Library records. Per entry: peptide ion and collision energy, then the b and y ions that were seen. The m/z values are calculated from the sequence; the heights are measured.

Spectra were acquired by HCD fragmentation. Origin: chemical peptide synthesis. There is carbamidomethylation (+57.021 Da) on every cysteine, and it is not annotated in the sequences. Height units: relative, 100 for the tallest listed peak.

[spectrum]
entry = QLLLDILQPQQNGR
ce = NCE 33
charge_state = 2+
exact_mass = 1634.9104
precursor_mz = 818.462
m/z;intensity %;Ion
175.119;16;y1+
232.140;6;y2+
242.150;29;b2+
355.234;27;b3+
468.318;3;b4+
474.242;4;y4+
583.345;10;b5+
696.429;5;b6+
699.353;100;y6+
827.412;38;y7+
940.496;52;y8+
1053.580;28;y9+
1168.607;49;y10+
1281.691;35;y11+
1394.775;24;y12+

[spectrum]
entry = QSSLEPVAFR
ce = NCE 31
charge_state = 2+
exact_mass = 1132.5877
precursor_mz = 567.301
m/z;intensity %;Ion
175.119;39;y1+
216.098;20;b2+
295.176;8;y5++
303.130;4;b3+
322.187;6;y2+
393.224;11;y3+
416.214;2;b4+
492.293;5;y4+
503.272;2;y9++
545.257;2;b5+
589.346;100;y5+
718.388;19;y6+
741.378;1;b7+
812.415;1;b8+
831.472;10;y7+
918.504;21;y8+
1005.536;14;y9+

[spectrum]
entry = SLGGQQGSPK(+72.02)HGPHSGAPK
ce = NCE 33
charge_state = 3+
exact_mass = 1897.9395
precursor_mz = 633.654
m/z;intensity %;Ion
201.123;37;b2+
244.166;41;y2+
592.812;63;y11++
664.839;36;y13++
750.389;43;y8+
849.919;100;y17++
887.448;27;y9+
1184.617;17;y11+

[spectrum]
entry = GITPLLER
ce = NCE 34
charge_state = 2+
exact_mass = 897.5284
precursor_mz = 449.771
m/z;intensity %;Ion
171.113;36;b2+
175.119;24;y1+
272.160;8;b3+
304.162;6;y2+
314.195;40;y5++
364.719;3;y6++
369.213;1;b4+
417.246;34;y3+
421.261;1;y7++
530.330;39;y4+
627.382;100;y5+
728.430;28;y6+

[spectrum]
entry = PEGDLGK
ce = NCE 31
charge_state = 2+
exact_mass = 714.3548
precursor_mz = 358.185
m/z;intensity %;Ion
147.113;35;y1+
204.134;43;y2+
227.103;38;b2+
284.124;13;b3+
309.658;1;y6++
317.218;65;y3+
399.151;55;b4+
432.245;7;y4+
489.267;62;y5+
512.235;5;b5+
569.257;3;b6+
618.309;100;y6+

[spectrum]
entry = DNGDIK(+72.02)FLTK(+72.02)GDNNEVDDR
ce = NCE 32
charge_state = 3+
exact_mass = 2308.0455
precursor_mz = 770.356
m/z;intensity %;Ion
175.119;84;y1+
230.077;55;b2+
287.099;30;b3+
290.146;48;y2+
317.146;8;y5++
374.167;3;y6++
402.126;32;b4+
405.173;62;y3+
431.701;5;b7++
504.241;50;y4+
515.210;20;b5+
617.271;21;y10++
633.284;33;y5+
638.825;5;b10++
667.335;6;b11++
667.795;7;y11++
715.326;31;b6+
747.327;21;y6+
861.370;25;y7+
862.394;77;b7+
954.471;7;y15++
975.478;32;b8+
976.397;29;y8+
1033.418;100;y9+
1040.495;5;y17++
1233.534;12;y10+
1447.666;25;y12+

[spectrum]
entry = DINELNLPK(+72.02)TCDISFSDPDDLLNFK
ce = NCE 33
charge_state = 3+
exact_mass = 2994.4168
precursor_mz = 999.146
m/z;intensity %;Ion
147.113;33;y1+
229.118;59;b2+
294.181;33;y2+
343.161;41;b3+
408.224;32;y3+
472.204;59;b4+
521.308;18;y4+
585.288;17;b5+
634.392;26;y5+
699.331;14;b6+
699.333;14;y12++
812.415;40;b7+
961.499;100;y8+
1076.526;24;y9+
1163.558;37;y10+
1310.626;22;y11+
1397.658;32;y12+

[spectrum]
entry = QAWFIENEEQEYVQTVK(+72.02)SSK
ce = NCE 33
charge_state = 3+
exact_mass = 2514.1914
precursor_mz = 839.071
m/z;intensity %;Ion
147.113;46;y1+
200.103;22;b2+
234.145;25;y2+
321.177;72;y3+
386.182;26;b3+
521.293;100;y4+
533.251;31;b4+
620.361;44;y5+
646.335;26;b5+
721.409;81;y6+
775.377;17;b6+
849.468;89;y7+
889.420;12;b7+
948.536;84;y8+
1018.463;7;b8+
1111.599;48;y9+
1147.505;7;b9+
1240.642;31;y10+
1275.564;6;b10+
1368.701;7;y11+
1404.607;13;b11+

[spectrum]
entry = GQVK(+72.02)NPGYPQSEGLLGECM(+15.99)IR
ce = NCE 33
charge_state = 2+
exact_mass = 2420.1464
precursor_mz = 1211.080
m/z;intensity %;Ion
175.119;73;y1+
186.087;100;b2+
285.156;80;b3+
485.272;30;b4+
916.452;42;b8+

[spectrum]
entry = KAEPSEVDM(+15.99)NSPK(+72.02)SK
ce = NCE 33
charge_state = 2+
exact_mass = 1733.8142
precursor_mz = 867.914
m/z;intensity %;Ion
147.113;68;y1+
200.139;54;b2+
234.145;55;y2+
329.182;79;b3+
531.314;100;y4+
618.346;20;y5+
642.309;77;b6+
856.405;30;b8+
1406.647;60;y12+

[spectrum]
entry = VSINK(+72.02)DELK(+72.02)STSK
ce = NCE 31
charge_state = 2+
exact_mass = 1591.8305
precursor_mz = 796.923
m/z;intensity %;Ion
147.113;29;y1+
187.108;44;b2+
234.145;32;y2+
300.192;13;b3+
335.193;27;y3+
365.193;2;b6++
414.235;16;b4+
422.225;79;y4+
486.256;3;b8++
586.314;3;b9++
590.309;18;y9++
614.351;14;b5+
622.341;66;y5+
647.330;28;y10++
680.354;9;b11++
703.872;15;y11++
729.378;9;b6+
735.425;36;y6+
747.388;7;y12++
858.420;5;b7+
864.467;37;y7+
971.504;4;b8+
979.494;100;y8+
1179.610;45;y9+
1293.653;73;y10+
1406.737;7;y11+
1493.769;6;y12+

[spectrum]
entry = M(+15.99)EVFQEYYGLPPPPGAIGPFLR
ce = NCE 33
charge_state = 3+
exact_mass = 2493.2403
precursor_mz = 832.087
m/z;intensity %;Ion
175.119;15;y1+
277.085;10;b2+
288.203;3;y2+
376.154;18;b3+
464.274;20;y9++
512.801;100;y10++
523.222;6;b4+
532.324;3;y4+
561.327;51;y11++
589.346;10;y5+
609.853;64;y12++
702.430;7;y6+
773.467;4;y7+
780.323;14;b6+
830.488;10;y8+
927.541;48;y9+
943.387;10;b7+
1024.594;78;y10+
1121.647;50;y11+
1163.471;11;b9+
1218.699;56;y12+
1276.555;5;b10+

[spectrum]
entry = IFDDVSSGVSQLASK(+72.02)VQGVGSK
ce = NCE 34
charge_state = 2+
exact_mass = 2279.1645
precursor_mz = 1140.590
m/z;intensity %;Ion
147.113;30;y1+
234.145;16;y2+
261.160;30;b2+
291.166;68;y3+
376.187;20;b3+
390.235;19;y4+
447.256;100;y5+
491.214;46;b4+
575.315;68;y6+
674.383;65;y7+
874.499;36;y8+
961.531;70;y9+
1032.568;94;y10+
1145.652;50;y11+
1360.743;97;y13+
1459.812;15;y14+
1516.833;35;y15+
1603.865;23;y16+
1690.897;26;y17+